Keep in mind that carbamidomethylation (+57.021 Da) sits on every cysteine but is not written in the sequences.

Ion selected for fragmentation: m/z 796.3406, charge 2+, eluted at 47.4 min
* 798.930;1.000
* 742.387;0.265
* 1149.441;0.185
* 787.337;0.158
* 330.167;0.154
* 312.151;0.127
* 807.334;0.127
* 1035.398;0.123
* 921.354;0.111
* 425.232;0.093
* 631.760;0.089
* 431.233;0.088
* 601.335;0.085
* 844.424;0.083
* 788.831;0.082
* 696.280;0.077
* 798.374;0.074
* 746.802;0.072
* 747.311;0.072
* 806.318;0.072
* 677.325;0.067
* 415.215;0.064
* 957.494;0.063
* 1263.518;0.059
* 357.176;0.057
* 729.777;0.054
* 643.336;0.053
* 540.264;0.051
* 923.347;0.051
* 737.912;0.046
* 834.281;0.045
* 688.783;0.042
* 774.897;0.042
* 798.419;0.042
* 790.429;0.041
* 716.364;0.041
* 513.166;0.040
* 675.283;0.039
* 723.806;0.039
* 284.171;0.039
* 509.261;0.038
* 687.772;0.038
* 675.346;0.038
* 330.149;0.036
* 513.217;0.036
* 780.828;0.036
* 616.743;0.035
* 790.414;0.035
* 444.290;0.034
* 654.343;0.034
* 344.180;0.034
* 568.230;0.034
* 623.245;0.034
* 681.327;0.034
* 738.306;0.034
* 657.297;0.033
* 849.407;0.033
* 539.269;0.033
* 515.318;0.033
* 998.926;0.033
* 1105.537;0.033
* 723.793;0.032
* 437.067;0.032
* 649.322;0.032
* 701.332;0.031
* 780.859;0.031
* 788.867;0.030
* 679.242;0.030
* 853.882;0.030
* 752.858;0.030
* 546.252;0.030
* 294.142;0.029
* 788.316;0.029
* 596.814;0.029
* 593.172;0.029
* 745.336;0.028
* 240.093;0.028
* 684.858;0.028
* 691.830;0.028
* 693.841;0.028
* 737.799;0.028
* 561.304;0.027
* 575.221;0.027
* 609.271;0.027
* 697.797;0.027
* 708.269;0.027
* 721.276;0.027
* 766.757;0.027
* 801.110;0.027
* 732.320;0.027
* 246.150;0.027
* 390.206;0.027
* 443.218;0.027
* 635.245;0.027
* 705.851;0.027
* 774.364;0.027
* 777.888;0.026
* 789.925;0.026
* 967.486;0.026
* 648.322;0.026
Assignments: 284.17: y(2); 415.22: y(3); 546.25: y(4); 675.28: y(5); 806.32: y(6); 921.35: y(7); 1035.40: y(8); 1149.44: y(9); 575.22: y(9)^2; 631.76: y(10)^2; 696.28: y(11)^2; 746.80: y(12)^2; 330.17: b(3); 657.30: y(5)-18; 788.32: y(6)-18; 623.25: y(10)-17^2; 687.77: y(11)-17^2; 737.80: y(12)-18^2; 738.31: y(12)-17^2; 312.15: b(3)-18; 425.23: b(4)-18; 539.27: b(5)-18; 540.26: b(5)-17; 787.34: precursor-18^2; 344.18: int TEL; 357.18: int ELN
Sequence: VTELNNDMEMMHK, 99%
Mods: none; Molecular formula: C64H106N18O23S3; Monoisotopic mass: 1590.6840 Da; Error: -10.9 ppm; Backbone bonds with an ion: 11 of 12; Specificity: one end was not made by the enzyme; Residues the ladder does not order: H12-K13

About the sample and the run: Cleaved with trypsin. These spectra were measured on timsTOF Pro.